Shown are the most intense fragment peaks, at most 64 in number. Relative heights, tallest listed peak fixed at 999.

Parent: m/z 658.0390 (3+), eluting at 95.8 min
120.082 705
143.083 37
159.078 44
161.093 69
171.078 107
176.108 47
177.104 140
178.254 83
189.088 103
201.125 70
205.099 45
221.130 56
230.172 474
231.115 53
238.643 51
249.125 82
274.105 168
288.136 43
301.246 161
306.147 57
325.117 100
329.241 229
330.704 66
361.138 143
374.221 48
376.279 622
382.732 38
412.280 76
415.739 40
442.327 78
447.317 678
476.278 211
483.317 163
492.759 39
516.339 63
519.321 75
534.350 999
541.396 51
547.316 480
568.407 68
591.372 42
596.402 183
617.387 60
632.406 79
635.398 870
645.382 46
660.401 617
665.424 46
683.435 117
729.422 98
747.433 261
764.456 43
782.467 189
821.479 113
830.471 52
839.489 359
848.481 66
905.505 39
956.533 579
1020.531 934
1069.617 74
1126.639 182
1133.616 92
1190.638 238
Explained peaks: 376.279 (y1 +K(tmt)); 447.317 (y2 +A); 534.350 (y3 +S); 635.398 (y4 +T); 782.467 (y5 +F); 839.489 (y6 +G); 329.241 (b1 +(tmt)-V); 476.278 (b2 +M(ox)); 547.316 (b3 +A); 660.401 (b4 +L); 747.433 (b5 +S); 848.481 (b6 +T); 905.505 (b7 +G); 1020.531 (b8 +D); 1133.616 (b9 +L); 1190.638 (b10 +G); 516.339 (y3-H2O); 617.387 (y4-H2O); 764.456 (y5-H2O); 382.732 (y5-H2O²⁺); 821.479 (y6-H2O); 412.280 (b2-CH4SO); 483.317 (b3-CH4SO); 596.402 (b4-CH4SO); 683.435 (b5-CH4SO); 729.422 (b5-H2O); 830.471 (b6-H2O); 956.533 (b8-CH4SO); 1069.617 (b9-CH4SO); 1126.639 (b10-CH4SO); 301.246 (a1); 519.321 (a3); 632.406 (a4); 159.078 (int(TG)); 161.093 (int(ST-CO)); 171.078 (int(ST-H2O)); 177.104 (int(GF-CO)); 189.088 (int(ST)); 201.125 (int(LS)); 205.099 (int(GF)); 221.130 (int(FT-CO)); 231.115 (int(FT-H2O)); 249.125 (int(FT)); 274.105 (int(TGD)); 288.136 (int(GFT-H2O)); 306.147 (int(GFT)); 361.138 (int(STGD)); 120.082 (immonium F); 230.172 (intact tag)
Assignment: (tmt)-VM(ox)ALSTGDLGFTSAK(tmt) (almost certain)
Calculated mass: 1971.0753 Da
Mass error: +10.1 ppm
Intensity explained: 93%
Protein: Serine--tRNA ligase (serS, B8FXX3)
Protein positions: 317-331
Taxon: Desulfitobacterium hafniense

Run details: The sample was prepared from Desulfitobacterium hafniense DCB-2. Sample details: strain: DCB-2; material: cells; extract: OFF-Gel peptide fraction; fraction: 04. Protease: trypsin. Fragmentation by HCD; spectra measured on Orbitrap Fusion Lumos.